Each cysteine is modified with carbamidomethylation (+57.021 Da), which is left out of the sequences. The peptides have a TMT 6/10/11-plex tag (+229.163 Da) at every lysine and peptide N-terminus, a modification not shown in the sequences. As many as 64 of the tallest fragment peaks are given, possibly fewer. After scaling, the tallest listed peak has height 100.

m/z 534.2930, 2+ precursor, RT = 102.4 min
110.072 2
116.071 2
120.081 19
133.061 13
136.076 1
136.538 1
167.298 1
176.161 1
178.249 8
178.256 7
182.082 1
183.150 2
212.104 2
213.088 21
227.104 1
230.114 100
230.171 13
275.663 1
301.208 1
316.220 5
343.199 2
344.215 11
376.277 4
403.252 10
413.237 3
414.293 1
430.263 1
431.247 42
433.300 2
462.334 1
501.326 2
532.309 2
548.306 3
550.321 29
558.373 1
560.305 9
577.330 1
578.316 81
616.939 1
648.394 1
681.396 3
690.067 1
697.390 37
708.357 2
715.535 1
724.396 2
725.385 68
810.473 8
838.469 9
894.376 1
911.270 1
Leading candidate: NSFFLPN (confidence 0.99)
Modified residues: only the fixed ones
Formula: C48[13C]4H75N10[15N]O13
Error: +6.0 ppm
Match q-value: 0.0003
Taxon: Desulfitobacterium hafniense
Measured neutral mass: 1066.571 Da
Termini: one end was not made by the enzyme
Residues whose order the peaks leave open: none
Peak identities: 230.114 is y2 | 578.316 is b3 | 725.385 is b4 | 431.247 is b2 | 697.390 is a4 | 550.321 is a3 | 213.088 is y2-NH3 | 120.081 is F immonium | 230.171 is whole tag | 133.061 is y1 | 344.215 is b1 | 403.252 is a2 | 838.469 is b5 | 560.305 is b3-H2O | 810.473 is a5 | 316.220 is a1 | 413.237 is b2-H2O | 708.357 is b4-NH3 | 343.199 is y3 | 212.104 is y2-H2O

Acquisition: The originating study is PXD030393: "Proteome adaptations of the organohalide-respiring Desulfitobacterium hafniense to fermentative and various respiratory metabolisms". Biological source: Desulfitobacterium hafniense DCB-2. Experimental condition: strain: DCB-2; material: cells; extract: OFF-Gel peptide fraction; fraction: 04. Peptides were produced with trypsin as the protease. MS instrument: Orbitrap Fusion Lumos | fragmentation: HCD.